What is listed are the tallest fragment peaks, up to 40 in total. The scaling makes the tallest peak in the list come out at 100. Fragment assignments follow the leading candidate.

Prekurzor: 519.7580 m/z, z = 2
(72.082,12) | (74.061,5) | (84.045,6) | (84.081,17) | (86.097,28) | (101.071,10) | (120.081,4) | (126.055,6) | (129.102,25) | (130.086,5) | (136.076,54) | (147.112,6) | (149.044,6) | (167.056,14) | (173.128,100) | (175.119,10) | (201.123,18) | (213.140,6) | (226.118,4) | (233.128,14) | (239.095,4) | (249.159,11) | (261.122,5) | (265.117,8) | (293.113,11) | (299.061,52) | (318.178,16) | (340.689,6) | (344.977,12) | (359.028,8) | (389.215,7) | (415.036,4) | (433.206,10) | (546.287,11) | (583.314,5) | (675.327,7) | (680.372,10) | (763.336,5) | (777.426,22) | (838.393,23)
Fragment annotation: 147.11 y1+ +K; 318.18 y3+ +GN; 433.21 y4+ +D; 546.29 y5+ +L; 675.33 y6+ +E; 838.39 y7+ +Y; 201.12 b2+ +TV; 129.10 y1-H2O+; 130.09 y1-NH3+; 74.06 a1+; 173.13 a2+; 265.12 internal-YE-CO; 293.11 internal-YE; 72.08 imm. V; 84.05 imm. E-H2O; 84.08 imm. K-NH3; 86.10 imm. L/I; 136.08 imm. Y
Leading candidate: TVYELDGNK
Estimated probability: 0.99
Runners-up: -
Modified residues: none; Formula: C45H71N11O17; Monoisotopic mass: 1037.5029 Da; Precursor mass error: -1.4 ppm; Bonds covered: 6 of 8; Source protein: Uncharacterized protein (DPMN_194090, A0A9D3Y3I4); Protein positions: 90-98; Species: Dreissena polymorpha; Observed mass: 1037.501 Da; Order not fixed by the main ion series: T1-V2, G7-N8

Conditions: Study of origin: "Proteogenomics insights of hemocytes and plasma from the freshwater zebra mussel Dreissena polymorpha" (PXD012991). Source organism: Dreissena polymorpha. Proteins were proteolysed with trypsin. MS used: Q Exactive.